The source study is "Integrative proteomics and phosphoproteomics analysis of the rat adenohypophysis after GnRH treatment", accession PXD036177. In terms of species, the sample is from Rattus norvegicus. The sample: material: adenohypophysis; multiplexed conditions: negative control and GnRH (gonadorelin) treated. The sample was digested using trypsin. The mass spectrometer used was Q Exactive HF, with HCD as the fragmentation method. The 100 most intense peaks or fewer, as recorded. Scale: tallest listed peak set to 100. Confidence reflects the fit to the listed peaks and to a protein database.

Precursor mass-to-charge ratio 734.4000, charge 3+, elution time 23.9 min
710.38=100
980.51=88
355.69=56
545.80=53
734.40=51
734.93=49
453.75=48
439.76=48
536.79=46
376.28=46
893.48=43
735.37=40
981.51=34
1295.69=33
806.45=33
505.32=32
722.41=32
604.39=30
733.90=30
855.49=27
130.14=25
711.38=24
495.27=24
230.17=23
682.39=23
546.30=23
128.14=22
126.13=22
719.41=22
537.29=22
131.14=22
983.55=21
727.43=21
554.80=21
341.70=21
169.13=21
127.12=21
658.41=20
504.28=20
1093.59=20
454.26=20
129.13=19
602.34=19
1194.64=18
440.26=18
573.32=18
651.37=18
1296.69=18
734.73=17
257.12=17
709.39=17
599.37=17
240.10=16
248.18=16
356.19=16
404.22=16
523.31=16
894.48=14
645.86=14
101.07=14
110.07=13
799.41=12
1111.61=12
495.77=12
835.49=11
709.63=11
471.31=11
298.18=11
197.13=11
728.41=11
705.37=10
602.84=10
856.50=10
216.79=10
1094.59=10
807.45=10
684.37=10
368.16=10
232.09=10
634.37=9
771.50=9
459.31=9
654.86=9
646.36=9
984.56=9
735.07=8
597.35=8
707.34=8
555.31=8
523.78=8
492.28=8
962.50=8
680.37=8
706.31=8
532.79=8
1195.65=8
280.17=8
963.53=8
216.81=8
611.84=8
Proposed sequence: [TMT6plex]-QGTGHPVTTISSSDVEK[TMT6plex]
Est. probability: 0.95
Other possibilities: none
Formula: C88[13C]8H159N23[15N]2O33 | Theoretical neutral mass: 2200.1741 Da | Bonds covered: 13 of 16 | Protein: Protein mono-ADP-ribosyltransferase PARP12 (Parp12, A6IET7) | Position in protein: 399-415 | Order not shown by the fragments: Q1-G4
Fragment annotation:
376.28	y1
505.32	y2
604.39	y3
719.41	y4
806.45	y5
893.48	y6
980.51	y7
1093.59	y8
1194.64	y9
1295.69	y10
573.32	b4
710.38	b5
355.69	b5^2+
404.22	b6^2+
453.75	b7^2+
504.28	b8^2+
554.80	b9^2+
654.86	b11^2+
799.41	b14^2+
962.50	y7-H2O
495.27	b8-H2O^2+
545.80	b9-H2O^2+
602.34	b10-H2O^2+
645.86	b11-H2O^2+
682.39	a5
734.40	precursor^3+
169.13	internal PV-CO
197.13	internal PV
280.17	internal PVT-H2O
298.18	internal PVT
101.07	immonium Q
110.07	immonium H
230.17	intact tag
126.13	reporter ion
127.12	reporter ion
128.14	reporter ion
129.13	reporter ion
130.14	reporter ion
131.14	reporter ion
356.19	b5^2+ iso1
454.26	b7^2+ iso1
495.77	b8-H2O^2+ iso1
546.30	b9-H2O^2+ iso1
555.31	b9^2+ iso1
602.84	b10-H2O^2+ iso1
646.36	b11-H2O^2+ iso1
711.38	b5 iso1
734.73	precursor^3+ iso1
735.07	precursor^3+ iso2
807.45	y5 iso1
894.48	y6 iso1
981.51	y7 iso1
1094.59	y8 iso1
1195.65	y9 iso1
1296.69	y10 iso1